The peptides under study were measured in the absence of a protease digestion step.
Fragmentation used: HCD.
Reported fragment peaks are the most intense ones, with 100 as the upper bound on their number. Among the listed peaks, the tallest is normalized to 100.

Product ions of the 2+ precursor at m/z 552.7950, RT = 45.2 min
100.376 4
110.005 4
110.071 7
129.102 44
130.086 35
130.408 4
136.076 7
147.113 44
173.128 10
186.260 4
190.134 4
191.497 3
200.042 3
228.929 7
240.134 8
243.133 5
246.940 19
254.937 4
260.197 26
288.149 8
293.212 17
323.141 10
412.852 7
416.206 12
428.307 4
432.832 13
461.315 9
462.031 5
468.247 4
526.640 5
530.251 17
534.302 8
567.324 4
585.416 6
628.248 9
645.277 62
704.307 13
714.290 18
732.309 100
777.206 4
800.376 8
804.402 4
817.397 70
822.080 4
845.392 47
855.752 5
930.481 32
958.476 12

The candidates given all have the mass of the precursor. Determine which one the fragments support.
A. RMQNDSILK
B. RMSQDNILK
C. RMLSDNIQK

A (RMQNDSILK). Totals of matched b and y ions: 10 for A, 6 for B and 3 for C.

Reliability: 99%
Peak assignments: y1 = 147.113, y2 = 260.197, b2 = 288.149, b3 = 416.206, b4 = 530.251, b5 = 645.277, b5 2+ = 323.141, b6 = 732.309, b7 = 845.392, b8 = 958.476, y1-H2O = 129.102, y1-NH3 = 130.086, b5-NH3 = 628.248, a7 = 817.397, a8 = 930.481